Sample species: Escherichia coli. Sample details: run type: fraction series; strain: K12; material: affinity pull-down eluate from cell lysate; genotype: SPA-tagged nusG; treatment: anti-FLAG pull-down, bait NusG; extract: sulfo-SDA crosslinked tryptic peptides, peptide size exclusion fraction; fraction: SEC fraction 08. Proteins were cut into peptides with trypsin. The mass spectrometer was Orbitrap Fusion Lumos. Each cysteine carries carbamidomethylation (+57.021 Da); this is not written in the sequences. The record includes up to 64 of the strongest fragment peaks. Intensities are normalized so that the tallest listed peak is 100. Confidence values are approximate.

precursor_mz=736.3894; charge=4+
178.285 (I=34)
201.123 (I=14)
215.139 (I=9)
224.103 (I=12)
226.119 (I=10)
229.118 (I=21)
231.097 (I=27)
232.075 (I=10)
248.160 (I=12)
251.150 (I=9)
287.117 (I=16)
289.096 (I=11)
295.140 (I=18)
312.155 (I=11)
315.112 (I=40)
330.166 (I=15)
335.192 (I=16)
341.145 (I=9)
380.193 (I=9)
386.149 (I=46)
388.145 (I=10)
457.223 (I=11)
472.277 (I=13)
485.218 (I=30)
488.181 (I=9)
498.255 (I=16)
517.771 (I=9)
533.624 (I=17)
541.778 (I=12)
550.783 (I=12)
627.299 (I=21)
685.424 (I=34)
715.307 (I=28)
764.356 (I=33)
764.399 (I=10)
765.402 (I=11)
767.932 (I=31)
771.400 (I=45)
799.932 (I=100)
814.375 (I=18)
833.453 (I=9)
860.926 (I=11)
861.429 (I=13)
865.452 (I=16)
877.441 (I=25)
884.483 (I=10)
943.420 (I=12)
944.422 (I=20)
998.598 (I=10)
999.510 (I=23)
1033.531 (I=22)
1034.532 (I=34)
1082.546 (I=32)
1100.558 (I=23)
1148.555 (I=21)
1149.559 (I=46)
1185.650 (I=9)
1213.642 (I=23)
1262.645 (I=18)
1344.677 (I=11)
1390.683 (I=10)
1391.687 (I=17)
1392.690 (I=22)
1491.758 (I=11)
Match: ERLSLGDLDTLMPQDM[Oxidation]INAKPISAAVK
ID confidence: 90%
PTMs: oxidation on M16
Calculated monoisotopic mass: 2941.5253 Da
Bond coverage: 8 of 26
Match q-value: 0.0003
Species: Escherichia coli
Ions assigned: 312.155 is int LDT-H2O | 330.166 is int LDT | 341.145 is int PQD | 488.181 is int PQDM[Oxidation] | 533.624 is y15³⁺ | 541.778 is b10-H2O²⁺ | 550.783 is b10²⁺ | 685.424 is y7 | 715.307 is int PQDM[Oxidation]IN | 767.932 is y15-CH4SO²⁺ | 771.400 is b7 | 799.932 is y15²⁺ | 833.453 is y16-CH4SO²⁺ | 865.452 is y16²⁺ | 884.483 is b8 | 998.598 is y10 | 999.510 is b9 | 1082.546 is b10-H2O | 1100.558 is b10 | 1185.650 is a11 | 1213.642 is b11 | 1344.677 is b12